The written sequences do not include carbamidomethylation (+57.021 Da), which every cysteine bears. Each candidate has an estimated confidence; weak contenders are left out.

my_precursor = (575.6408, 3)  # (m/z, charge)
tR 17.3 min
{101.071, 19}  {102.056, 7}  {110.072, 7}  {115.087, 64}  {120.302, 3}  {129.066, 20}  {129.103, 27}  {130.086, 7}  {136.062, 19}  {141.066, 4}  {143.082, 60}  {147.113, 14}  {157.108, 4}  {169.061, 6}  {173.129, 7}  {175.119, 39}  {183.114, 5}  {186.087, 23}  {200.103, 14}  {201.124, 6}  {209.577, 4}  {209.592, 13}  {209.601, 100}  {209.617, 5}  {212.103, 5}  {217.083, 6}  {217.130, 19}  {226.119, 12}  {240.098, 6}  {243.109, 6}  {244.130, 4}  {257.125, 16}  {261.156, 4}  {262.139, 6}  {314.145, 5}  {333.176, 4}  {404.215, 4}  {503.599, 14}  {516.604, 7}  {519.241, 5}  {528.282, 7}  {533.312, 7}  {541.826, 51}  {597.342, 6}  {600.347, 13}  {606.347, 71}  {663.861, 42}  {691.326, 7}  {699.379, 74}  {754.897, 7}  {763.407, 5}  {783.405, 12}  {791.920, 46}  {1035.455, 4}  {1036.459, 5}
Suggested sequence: AAGQADEPTKRPNTIR
Estimated confidence: 99%
PTMs: none; Formula: C71H121N25O25; Theoretical neutral mass: 1723.8965 Da; Explained intensity: 64%; Bonds covered: 8 of 15; Stretches of unproven order: P8-R11, P12-I15
Peaks accounted for: 101.071 is immonium Q; 102.056 is immonium E; 115.087 is a2; 129.066 is internal-AG; 143.082 is b2; 157.108 is y1-H2O; 175.119 is y1; 186.087 is internal-GQ; 200.103 is b3; 212.103 is internal-PN; 257.125 is internal-AGQ; 528.282 is y14^3+; 533.312 is y9-NH3^2+; 541.826 is y9^2+; 597.342 is y10-H2O^2+; 600.347 is y5; 606.347 is y10^2+; 663.861 is y11^2+; 699.379 is y12^2+; 754.897 is y13-NH3^2+; 763.407 is y13^2+; 783.405 is y14-NH3^2+; 791.920 is y14^2+

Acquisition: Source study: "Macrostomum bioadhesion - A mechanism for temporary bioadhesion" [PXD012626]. The specimen is from Macrostomum lignano. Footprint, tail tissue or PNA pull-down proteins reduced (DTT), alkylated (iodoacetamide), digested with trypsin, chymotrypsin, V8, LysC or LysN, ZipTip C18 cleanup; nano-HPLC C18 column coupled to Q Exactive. Experimental condition: strain: DV1; material: tail tissue; extract: deglycosylated. The digesting enzyme was trypsin. The instrument was Q Exactive, and the fragmentation method was HCD.